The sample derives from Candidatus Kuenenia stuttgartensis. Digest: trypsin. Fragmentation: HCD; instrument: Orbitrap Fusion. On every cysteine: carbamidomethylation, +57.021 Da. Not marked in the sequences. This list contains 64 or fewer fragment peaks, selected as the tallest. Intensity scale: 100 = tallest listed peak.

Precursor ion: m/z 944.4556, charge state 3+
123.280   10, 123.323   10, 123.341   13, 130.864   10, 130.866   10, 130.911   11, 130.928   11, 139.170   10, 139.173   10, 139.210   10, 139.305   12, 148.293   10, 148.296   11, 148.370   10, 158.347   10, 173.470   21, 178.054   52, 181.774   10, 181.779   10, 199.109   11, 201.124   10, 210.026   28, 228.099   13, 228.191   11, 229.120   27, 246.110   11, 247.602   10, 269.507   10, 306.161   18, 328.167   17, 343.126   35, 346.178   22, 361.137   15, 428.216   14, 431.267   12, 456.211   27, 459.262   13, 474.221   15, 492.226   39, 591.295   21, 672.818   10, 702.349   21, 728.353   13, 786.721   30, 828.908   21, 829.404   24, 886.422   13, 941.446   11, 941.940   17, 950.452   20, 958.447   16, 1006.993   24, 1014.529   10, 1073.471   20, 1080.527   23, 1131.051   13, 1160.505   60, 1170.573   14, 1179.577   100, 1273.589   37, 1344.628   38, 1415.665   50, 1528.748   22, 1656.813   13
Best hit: IDSGTPTFIQDGAIAALSDETHVGEMR
Certainty: firm
Not ruled out: none found
Molecular formula: C120H191N33O44S
Share of listed intensity explained: 67%
Bonds covered: 20 of 26
Protein: LL-diaminopimelate aminotransferase (dapC, Q1Q3U7)
Neutral mass: 2830.345 Da
Specificity: one end was not made by the enzyme
Order not fixed by the main ion series: I1-D2, S3-T5, G12-A13, G24-E25, M26-R27
Marked peaks:
199.109: internal TP
201.124: a2
228.099: internal SGT-H2O
229.120: b2
246.110: internal SGT
306.161: y2
328.167: internal PTF-H2O
346.178: internal PTF
361.137: internal DSGT
456.211: b5-H2O
459.262: internal PTFI
474.221: b5
492.226: y4
591.295: y5
672.818: y12++
702.349: internal PTFIQD
728.353: y6
828.908: y16++
829.404: y7
886.422: y17++
941.446: y18-H2O++
941.940: y18-NH3++
950.452: y18++
958.447: y8
1006.993: y19++
1073.471: y9
1080.527: y20++
1131.051: y21++
1160.505: y10
1170.573: b23++
1179.577: y22++
1273.589: y11
1344.628: y12
1415.665: y13
1528.748: y14
1656.813: y16